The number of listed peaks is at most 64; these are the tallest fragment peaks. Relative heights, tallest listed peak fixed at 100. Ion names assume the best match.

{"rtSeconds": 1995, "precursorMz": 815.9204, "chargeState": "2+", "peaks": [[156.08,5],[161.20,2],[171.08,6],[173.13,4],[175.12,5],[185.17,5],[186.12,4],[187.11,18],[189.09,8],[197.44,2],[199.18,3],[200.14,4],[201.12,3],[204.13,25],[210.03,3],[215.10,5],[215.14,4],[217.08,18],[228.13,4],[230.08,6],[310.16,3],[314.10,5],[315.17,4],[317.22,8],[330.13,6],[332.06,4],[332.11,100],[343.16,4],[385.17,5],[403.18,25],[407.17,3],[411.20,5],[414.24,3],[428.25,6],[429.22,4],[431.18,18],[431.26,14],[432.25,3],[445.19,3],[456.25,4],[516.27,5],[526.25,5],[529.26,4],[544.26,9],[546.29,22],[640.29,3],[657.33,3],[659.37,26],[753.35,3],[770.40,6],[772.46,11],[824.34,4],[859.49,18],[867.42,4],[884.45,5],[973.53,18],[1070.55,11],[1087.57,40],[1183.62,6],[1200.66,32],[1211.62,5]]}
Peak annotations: {"int SI-28": 173.13, "y2-18": 186.12, "y2-17": 187.11, "a2": 189.09, "int LN-28": 200.14, "int SI": 201.12, "y2": 204.13, "int DV": 215.10, "b2": 217.08, "int LN": 228.13, "int DN": 230.08, "b3-18": 314.10, "int NSI": 315.17, "y3": 317.22, "int DDV": 330.13, "b3": 332.11, "int IDN": 343.16, "a4": 403.18, "int NSII": 428.25, "b4": 431.18, "y4": 431.26, "int IIDN": 456.25, "a5": 516.27, "b5-18": 526.25, "y5-17": 529.26, "b5": 544.26, "y5": 546.29, "b6-18": 640.29, "y6": 659.37, "y7": 772.46, "y8": 859.49, "y9": 973.53, "y10-17": 1070.55, "y10": 1087.57, "y11": 1200.66}
Call: TDDVLNNSIIDNIGK
Match probability: 99%
Modified residues: none; Calculated monoisotopic mass: 1629.8210 Da; Mass error: +3.2 ppm; Explained intensity: 82%; Stretches of unproven order: T1-D2, G14-K15

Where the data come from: Conditions of this sample: organism: Plasmodium falciparum; strain: NF54; extract: streptavidin pull-down of biotinylated proteins; method: nanoLC-MS/MS Orbitrap Exploris 480 DDA positive mode. The proteins had been digested by trypsin. The spectra were recorded with HCD fragmentation.